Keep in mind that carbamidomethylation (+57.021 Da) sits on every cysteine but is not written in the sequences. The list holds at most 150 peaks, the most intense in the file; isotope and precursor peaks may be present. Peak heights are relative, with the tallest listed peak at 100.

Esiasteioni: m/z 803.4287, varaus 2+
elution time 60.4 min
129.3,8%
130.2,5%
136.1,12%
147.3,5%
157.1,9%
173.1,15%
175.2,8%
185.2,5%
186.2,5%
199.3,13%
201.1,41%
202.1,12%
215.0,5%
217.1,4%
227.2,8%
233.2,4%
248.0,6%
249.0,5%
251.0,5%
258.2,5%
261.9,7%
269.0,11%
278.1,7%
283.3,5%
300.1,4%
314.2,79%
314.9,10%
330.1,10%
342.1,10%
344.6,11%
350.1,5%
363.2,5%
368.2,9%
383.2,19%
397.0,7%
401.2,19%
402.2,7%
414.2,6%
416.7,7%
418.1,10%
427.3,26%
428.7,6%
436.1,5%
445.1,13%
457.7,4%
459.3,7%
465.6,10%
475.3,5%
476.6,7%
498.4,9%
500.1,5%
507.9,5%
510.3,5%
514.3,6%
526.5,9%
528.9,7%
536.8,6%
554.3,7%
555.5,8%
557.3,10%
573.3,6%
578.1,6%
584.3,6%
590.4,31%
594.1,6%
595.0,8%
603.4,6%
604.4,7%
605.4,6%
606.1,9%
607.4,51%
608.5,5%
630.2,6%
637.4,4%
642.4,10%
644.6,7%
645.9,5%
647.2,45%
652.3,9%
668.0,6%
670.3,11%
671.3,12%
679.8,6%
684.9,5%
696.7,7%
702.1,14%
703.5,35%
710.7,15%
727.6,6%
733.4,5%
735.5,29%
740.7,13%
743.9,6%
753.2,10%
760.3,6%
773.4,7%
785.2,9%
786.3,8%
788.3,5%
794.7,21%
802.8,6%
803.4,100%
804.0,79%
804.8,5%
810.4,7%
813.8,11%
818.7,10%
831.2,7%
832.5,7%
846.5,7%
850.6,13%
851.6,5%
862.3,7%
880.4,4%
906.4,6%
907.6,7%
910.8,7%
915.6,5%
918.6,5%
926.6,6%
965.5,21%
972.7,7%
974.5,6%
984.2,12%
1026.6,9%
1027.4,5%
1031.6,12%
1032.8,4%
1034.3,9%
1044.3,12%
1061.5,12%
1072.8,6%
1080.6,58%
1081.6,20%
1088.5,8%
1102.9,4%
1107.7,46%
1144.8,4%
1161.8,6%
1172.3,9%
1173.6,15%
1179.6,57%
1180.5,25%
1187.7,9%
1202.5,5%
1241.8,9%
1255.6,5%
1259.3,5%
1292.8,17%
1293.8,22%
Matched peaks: 175.2 is y1+ +R, 363.2 is y3+ +ST, 510.3 is y4+ +F, 607.4 is y5+ +P, 735.5 is y6+ +K, 850.6 is y7+ +D, 965.5 is y8+ +D, 1080.6 is y9+ +D, 1179.6 is y10+ +V, 1292.8 is y11+ +I, 647.2 is y11++, 703.5 is y12++ +L, 201.1 is b2+ +SL, 314.2 is b3+ +L, 427.3 is b4+ +I, 526.5 is b5+ +V, 157.1 is y1-H2O+, 258.2 is y2-H2O+, 832.5 is y7-H2O+, 173.1 is a2+, 498.4 is a5+, 590.4 is y10++ or y5-NH3+, 794.7 is parent-H2O++, 608.5 is y5+ 13C, 851.6 is y7+ 13C, 1081.6 is y9+ 13C, 1180.5 is y10+ 13C
Suggested sequence: SLLIVDDDKPFSTR
Reliability: secure
PTMs: none; Monoisotopic mass: 1604.8410 Da; Mass error: +1.2 ppm; Matched intensity: 36%; Cleavages seen: 11 of 13; Neutral mass: 1604.843 Da; Order not fixed by the main ion series: S1-L2, S12-T13

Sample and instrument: The sample derives from Methylorubrum extorquens PA1. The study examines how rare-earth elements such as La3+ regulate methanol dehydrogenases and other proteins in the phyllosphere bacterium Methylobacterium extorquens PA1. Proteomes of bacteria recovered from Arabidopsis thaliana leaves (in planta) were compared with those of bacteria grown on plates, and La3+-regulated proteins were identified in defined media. Sample details: strain: PA1; material: bacterial cells. Proteins were subjected to digestion with trypsin. Measured on Orbitrap Fusion (HCD). MS2 resolution: low (0.5 m/z tolerance).